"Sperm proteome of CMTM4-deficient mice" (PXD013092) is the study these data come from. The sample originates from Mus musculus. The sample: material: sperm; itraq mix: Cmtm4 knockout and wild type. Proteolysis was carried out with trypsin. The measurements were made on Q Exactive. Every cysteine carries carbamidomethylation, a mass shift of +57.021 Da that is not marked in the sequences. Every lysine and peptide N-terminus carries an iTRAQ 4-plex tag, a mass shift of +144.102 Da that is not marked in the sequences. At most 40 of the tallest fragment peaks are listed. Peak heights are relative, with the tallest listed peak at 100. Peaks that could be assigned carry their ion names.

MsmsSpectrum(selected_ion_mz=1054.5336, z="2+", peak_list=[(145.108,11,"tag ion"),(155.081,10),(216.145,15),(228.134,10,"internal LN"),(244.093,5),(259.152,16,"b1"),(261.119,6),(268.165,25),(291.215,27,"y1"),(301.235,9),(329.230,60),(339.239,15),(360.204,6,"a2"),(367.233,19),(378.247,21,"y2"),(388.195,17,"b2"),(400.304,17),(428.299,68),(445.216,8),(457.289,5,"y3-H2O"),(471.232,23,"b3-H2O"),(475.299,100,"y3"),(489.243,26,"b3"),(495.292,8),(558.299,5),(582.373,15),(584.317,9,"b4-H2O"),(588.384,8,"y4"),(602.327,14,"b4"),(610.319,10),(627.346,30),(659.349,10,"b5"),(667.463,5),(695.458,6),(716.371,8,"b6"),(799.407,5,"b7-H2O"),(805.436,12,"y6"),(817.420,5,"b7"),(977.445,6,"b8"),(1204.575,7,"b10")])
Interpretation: NETLGGTCLNVGCIPSK
Certainty: high, 99%
Elemental formula: C82[13C]6H150N24[15N]2O29S2 | Error: -5.6 ppm | Cleavages seen: 14 of 16 | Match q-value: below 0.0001